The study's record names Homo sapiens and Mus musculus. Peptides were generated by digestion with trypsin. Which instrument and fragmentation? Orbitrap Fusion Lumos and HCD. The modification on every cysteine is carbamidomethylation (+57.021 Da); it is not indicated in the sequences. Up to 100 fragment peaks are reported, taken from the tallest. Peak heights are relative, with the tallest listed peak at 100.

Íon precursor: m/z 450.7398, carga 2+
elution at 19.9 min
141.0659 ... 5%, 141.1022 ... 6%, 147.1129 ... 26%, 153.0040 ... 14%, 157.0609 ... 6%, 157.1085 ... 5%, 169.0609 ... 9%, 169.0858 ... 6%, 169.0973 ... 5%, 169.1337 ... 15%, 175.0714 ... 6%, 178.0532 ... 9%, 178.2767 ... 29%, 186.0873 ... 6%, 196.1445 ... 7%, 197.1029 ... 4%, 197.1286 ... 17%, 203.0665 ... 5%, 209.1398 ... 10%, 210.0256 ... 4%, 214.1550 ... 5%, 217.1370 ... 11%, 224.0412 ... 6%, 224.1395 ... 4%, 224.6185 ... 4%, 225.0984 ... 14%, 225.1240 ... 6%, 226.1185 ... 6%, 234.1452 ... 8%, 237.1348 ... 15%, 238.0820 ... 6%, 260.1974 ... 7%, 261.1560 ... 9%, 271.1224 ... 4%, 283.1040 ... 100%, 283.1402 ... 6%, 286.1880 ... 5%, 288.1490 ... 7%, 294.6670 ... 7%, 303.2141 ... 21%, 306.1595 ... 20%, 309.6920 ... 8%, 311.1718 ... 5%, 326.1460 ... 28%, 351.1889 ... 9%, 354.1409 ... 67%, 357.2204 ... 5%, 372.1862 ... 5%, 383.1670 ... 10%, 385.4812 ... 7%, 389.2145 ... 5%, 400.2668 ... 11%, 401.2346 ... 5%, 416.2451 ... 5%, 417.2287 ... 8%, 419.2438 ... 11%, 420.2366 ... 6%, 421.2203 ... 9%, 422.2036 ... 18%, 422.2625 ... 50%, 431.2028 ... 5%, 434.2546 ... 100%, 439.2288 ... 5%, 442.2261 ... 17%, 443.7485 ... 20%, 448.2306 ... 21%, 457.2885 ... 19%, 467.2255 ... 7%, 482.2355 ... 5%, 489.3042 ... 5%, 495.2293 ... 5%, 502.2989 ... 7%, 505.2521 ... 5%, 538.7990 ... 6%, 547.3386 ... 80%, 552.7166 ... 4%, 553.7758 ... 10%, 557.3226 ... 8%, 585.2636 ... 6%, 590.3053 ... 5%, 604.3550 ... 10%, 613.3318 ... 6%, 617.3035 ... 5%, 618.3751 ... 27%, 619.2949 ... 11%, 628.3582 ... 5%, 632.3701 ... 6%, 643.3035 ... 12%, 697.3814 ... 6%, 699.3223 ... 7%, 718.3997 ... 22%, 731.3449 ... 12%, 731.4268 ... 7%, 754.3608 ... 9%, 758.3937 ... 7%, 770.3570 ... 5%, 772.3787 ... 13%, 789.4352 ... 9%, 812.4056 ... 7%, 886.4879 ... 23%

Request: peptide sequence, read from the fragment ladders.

The 2+ precursor at m/z 450.7398 corresponds to a neutral mass of 899.465 Da.

y ions: C-terminus first, starting mass water plus a proton (19.018):
y1 147.1129: +128.0951 = K
y2 303.2141: +156.1012 = R
y3 434.2546: +131.0405 = M
y4 547.3386: +113.0840 = L/I
y5 618.3751: +71.0365 = A
y7 789.4352: +171.0601 = a gap, perhaps G + N
Subtract the last y ion from the whole peptide (MH+): 111.04 = a gap, not read here

b fragments, read from the N-terminus, starting with one proton (1.007):
b(n) 169.0609: +168.0536 = a gap, not read here
b(n) 283.1040: +114.0431 = N
b(n) 354.1409: +71.0369 = A
b(n) 467.2255: +113.0846 = L/I
b(n) 754.3608: +287.1353 = a gap, perhaps M + R, or T + W
Step from the final b ion to the whole peptide (MH+ - H2O): 128.10 = K

b 169.0609 plus y 789.4352 differs from the neutral mass plus two protons by 57.02 = G

These steps get as far as [gap 111.04]GNALMRK, leaving the gaps open. Read L as L or I.

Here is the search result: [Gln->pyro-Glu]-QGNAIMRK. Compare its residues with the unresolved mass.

111.04 Da is [Gln->pyro-Glu]-Q, whose residues add up to 111.032.
Whole peptide: calculated 899.465 Da, measured 899.465.

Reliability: firm
Peak labels:
a2	141.0659
y1	147.1129
b2	169.0609
b3	283.1040
y2-17	286.1880
y2	303.2141
y5(2+)	309.6920
a4	326.1460
b4	354.1409
internal IMR	401.2346
y3-18	416.2451
y3-17	417.2287
y3	434.2546
a5	439.2288
precursor-17(2+)	442.2261
b5	467.2255
y4	547.3386
y5	618.3751
b7	754.3608
y7	789.4352